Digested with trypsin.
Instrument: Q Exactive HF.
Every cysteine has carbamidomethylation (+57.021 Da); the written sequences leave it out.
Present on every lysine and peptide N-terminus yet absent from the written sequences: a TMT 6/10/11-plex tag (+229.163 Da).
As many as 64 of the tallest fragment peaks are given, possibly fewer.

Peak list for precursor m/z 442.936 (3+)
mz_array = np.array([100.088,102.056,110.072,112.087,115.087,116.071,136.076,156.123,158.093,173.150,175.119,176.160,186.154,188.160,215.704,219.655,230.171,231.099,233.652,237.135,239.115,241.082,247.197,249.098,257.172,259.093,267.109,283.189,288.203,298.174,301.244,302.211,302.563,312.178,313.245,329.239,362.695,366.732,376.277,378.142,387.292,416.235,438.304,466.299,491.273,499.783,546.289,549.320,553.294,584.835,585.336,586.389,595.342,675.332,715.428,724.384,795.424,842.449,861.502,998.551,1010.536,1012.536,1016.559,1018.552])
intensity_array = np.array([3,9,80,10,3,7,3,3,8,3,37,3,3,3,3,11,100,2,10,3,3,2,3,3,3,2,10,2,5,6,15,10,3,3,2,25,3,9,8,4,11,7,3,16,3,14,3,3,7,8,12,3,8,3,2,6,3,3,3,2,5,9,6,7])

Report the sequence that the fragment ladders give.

The precursor at m/z 442.936 with charge 3+ has a neutral mass of 1325.786 Da.

y ions in order from the C-terminus, measured from water plus a proton (19.018):
y1 175.119: +156.101 = R
y(n) 861.502: +686.383 = an open gap
y(n) 998.551: +137.049 = H
Gap from the last y ion to MH+: 328.24 = V with the terminal +229.16

The b ions, taken from the N-terminus, build up from a proton (1.007):
b1 329.239: +328.232 = V with the terminal +229.16
b2 466.299: +137.060 = H
b3 595.342: +129.043 = E
b4 724.384: +129.042 = E
b5 795.424: +71.040 = A
From the end of the b ladder to the whole peptide (MH+, less water): 513.36 = maybe K(+229.16) + R; order not shown

From b 795.424, y 175.119 and the neutral mass: 357.26 = K(+229.16)

The peptide assignment is VHEEAKR, for which the calculated mass is 1325.782 Da.

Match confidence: 99%
Peak assignments: imm E 102.056, imm H 110.072, imm R-NH3 112.087, y1-NH3 158.093, y1 175.119, intact tag 230.171, internal EE-CO 231.099, b2²⁺ 233.652, internal HE-CO 239.115, internal EE-H2O 241.082, internal HE-H2O 249.098, internal EE 259.093, internal HE 267.109, b3²⁺ 298.174, a1 301.244, y3²⁺ 302.211, b1 329.239, b4²⁺ 362.695, y4²⁺ 366.732, a2 438.304, b2 466.299, y6-NH3²⁺ 491.273, y6²⁺ 499.783, y3-NH3 586.389, b3 595.342, y4-NH3 715.428, b4 724.384, b5 795.424, y5 861.502, y6 998.551